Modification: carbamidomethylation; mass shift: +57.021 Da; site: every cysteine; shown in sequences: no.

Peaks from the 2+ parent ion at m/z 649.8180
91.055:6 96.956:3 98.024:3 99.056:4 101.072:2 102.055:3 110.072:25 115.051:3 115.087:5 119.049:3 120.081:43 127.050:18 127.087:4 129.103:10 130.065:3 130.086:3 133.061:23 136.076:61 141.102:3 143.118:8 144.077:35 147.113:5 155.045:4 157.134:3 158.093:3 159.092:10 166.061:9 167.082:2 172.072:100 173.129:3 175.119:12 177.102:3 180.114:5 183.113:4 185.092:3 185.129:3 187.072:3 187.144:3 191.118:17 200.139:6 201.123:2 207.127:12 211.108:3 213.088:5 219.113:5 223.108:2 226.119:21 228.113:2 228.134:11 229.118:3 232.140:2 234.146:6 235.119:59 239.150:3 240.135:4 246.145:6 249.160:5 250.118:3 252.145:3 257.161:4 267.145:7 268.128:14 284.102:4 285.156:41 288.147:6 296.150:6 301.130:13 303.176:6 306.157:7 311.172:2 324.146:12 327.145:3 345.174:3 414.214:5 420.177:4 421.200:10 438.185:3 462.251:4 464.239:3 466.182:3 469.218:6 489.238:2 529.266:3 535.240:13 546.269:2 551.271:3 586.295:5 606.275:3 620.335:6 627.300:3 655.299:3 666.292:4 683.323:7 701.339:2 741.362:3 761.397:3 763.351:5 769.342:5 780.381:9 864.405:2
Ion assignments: y1 (133.061); y2 (246.145); y4 (546.269); y5 (683.323); y6 (780.381); b2 (172.072); b3 (285.156); y1-H2O (115.051); y2-H2O (228.134); y2-NH3 (229.118); y6-NH3 (763.351); b2-NH3 (155.045); b3-H2O (267.145); b3-NH3 (268.128); a2 (144.077); a3 (257.161); int(PH) (235.119); int(HW-CO) (296.150); int(WN) (301.130); int(APH) (306.157); int(HW) (324.146); int(WNI) (414.214); int(PHW) (421.200); int(YAPH) (469.218); int(PHWN) (535.240); int(HWNI) (551.271); Imm-H (110.072); Imm-Y (136.076); Imm-W (159.092)
Likeliest peptide: NGIYAPHWNIN (secure)
Modifications: none | Chemical formula: C60H83N17O16 | Theoretical neutral mass: 1297.6204 Da | Share of listed intensity explained: 57% | Bond coverage: 7 of 10 | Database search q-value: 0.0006 | Observed mass: 1297.621 Da | Peptide ends: one end was not made by the enzyme

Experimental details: Digestion of the proteins employed trypsin. These are HCD spectra.